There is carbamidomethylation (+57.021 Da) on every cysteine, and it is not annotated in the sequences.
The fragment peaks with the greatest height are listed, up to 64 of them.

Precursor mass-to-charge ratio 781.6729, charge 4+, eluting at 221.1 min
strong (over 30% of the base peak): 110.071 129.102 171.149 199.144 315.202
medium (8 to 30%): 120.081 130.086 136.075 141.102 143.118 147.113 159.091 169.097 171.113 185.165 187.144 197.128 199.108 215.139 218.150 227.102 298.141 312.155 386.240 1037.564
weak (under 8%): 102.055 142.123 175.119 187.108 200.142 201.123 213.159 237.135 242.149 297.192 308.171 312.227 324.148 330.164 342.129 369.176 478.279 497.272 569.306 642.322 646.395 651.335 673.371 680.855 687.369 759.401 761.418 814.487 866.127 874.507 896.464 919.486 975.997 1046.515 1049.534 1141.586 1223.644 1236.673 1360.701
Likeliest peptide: VVLTDPEAAKYVHGIAVHWYLDFLAPAK (99%)
Modifications: none
Elemental formula: C150H223N35O38
Calculated monoisotopic mass: 3122.6593 Da
Mass error: +1.0 ppm
Cleavages seen: 15 of 27
Protein: Lysosomal acid glucosylceramidase (GBA1, P04062)
Position in protein: 333-360
Organism: Homo sapiens
Measured neutral mass: 3122.662 Da
Labelled peaks:
- 102.055: imm(E)
- 110.071: imm(H)
- 120.081: imm(F)
- 129.102: y1-H2O
- 130.086: y1-NH3
- 136.075: imm(Y)
- 141.102: int AP-CO
- 143.118: int GI-CO
- 147.113: y1
- 159.091: imm(W)
- 169.097: int AP
- 171.113: int GI
- 171.149: a2
- 185.165: int VL-CO
- 187.144: int LT-CO
- 197.128: int LT-H2O
- 199.108: int PE-CO
- 199.144: b2
- 201.123: y2-NH3
- 213.159: int VL
- 215.139: int LT
- 218.150: y2
- 227.102: int PE
- 237.135: int VH
- 242.149: int GIA
- 297.192: y3-H2O
- 298.141: int PEA
- 308.171: int HGI
- 312.155: int LTD-H2O
- 312.227: b3
- 315.202: y3
- 324.148: int HW
- 330.164: int LTD
- 342.129: int DPE
- 369.176: int PEAA
- 386.240: y4
- 497.272: int PEAAK
- 646.395: y6
- 680.855: y11 2+
- 761.418: y7
- 866.127: y23 3+
- 874.507: y8
- 896.464: b9
- 919.486: y16 2+
- 1037.564: y9
- 1223.644: y10
- 1360.701: y11

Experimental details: Sample from Homo sapiens. Cells stimulated with interleukin 1-beta, fractionated into cytoplasmic protein fraction, digested for bottom-up proteomics; data-dependent acquisition on a Q Exactive orbitrap, MaxQuant label-free quantification. The protease here was trypsin. The fragments were produced by HCD.